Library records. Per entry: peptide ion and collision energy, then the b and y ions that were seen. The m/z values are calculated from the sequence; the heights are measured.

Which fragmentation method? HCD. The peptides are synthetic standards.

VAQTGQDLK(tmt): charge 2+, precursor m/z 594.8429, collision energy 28
171.113	20	b2
299.171	50	b3
366.726	5	y4 2+
376.276	78	y1
400.219	25	b4
445.761	19	y6 2+
457.241	11	b5
489.360	49	y2
509.790	74	y7 2+
545.309	28	y8 2+
585.299	17	b6
604.387	72	y3
700.326	10	b7
732.445	34	y4
789.467	100	y5
813.410	7	b8
890.514	88	y6

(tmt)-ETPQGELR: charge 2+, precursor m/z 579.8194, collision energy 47
175.119	100	y1
288.203	86	y2
350.193	1	y6 2+
359.213	62	b1
417.246	3	y3
460.260	63	b2
474.267	7	y4
557.313	1	b3
602.326	3	y5
685.372	10	b4
699.378	16	y6
742.393	13	b5
800.426	10	y7
871.436	8	b6

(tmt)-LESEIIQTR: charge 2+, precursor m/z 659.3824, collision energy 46
175.119	39	y1
276.167	9	y2
343.254	20	b1
404.225	7	y3
472.297	27	b2
517.309	7	y4
559.329	26	b3
630.393	11	y5
688.371	100	b4
759.436	2	y6
801.456	21	b5
846.468	9	y7
914.540	3	b6
975.511	4	y8

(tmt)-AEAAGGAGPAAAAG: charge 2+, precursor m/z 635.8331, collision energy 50
147.076	6	y2
301.207	12	b1
430.250	25	b2
501.287	30	b3
572.324	22	b4
629.346	18	b5
686.367	84	b6
757.404	33	b7
814.426	100	b8

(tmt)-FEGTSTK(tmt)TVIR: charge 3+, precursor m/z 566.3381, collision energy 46
175.119	100	y1
288.203	12	y2
377.239	30	b1
387.271	10	y3
488.319	11	y4
506.281	27	b2
563.303	24	b3
596.367	10	y9 2+
605.348	16	b7 2+
655.871	10	b8 2+
660.888	7	y10 2+
664.350	18	b4
705.406	4	b9 2+
751.382	12	b5
852.430	8	b6
1191.726	6	y9

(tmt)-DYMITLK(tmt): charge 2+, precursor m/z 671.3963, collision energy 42
345.197	100	b1
376.276	54	y1
489.360	25	y2
508.260	69	b2
590.407	35	y3
639.301	75	b3
703.492	12	y4
752.385	25	b4
834.532	6	y5
853.433	14	b5
966.517	3	b6
997.595	6	y6

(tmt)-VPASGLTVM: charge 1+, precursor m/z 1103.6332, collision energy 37
150.058	1	y1
249.127	2	y2
329.239	100	b1
426.291	7	b2
497.328	14	b3
584.361	13	b4
641.382	24	b5
754.466	19	b6
775.402	5	y8
855.514	14	b7
954.582	3	b8

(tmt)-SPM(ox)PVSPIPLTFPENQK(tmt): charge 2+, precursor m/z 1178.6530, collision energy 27
317.202	42	b1
376.276	25	y1
504.334	8	y2
561.290	42	b3
618.377	25	y3
757.412	42	b5
844.473	100	y5
898.511	17	y14 2+
991.541	25	y6
1020.555	75	y16 2+
1054.580	50	b8
1092.589	17	y7
1302.725	67	y9
1512.833	33	b12
1599.894	17	y12

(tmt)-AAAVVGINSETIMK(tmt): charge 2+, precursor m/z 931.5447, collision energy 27
301.207	25	b1
372.244	31	b2
376.276	60	y1
443.282	58	b3
507.316	38	y2
542.350	100	b4
620.400	12	y3
641.418	97	b5
698.440	32	b6
721.448	26	y4
811.524	39	b7
850.491	9	y5
925.567	16	b8
937.523	20	y6
1012.599	5	b9
1051.566	34	y7
1141.641	8	b10
1164.650	13	y8
1221.671	54	y9
1242.689	7	b11
1320.740	31	y10
1355.773	6	b12
1419.808	11	y11
1486.814	7	b13
1490.845	5	y12

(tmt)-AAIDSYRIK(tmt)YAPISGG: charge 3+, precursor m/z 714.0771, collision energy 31
430.230	25	y5
600.355	75	b4
770.938	100	y12 2+

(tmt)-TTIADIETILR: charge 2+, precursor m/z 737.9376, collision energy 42
175.119	100	y1
288.203	14	y2
331.218	35	b1
401.287	8	y3
432.266	33	b2
502.335	31	y4
545.350	18	b3
616.387	13	b4
631.377	4	y5
731.414	68	b5
744.461	46	y6
844.498	13	b6
859.488	5	y7
930.525	9	y8
973.540	14	b7
1043.609	5	y9
1074.588	7	b8
1144.657	7	y10
1300.756	2	b10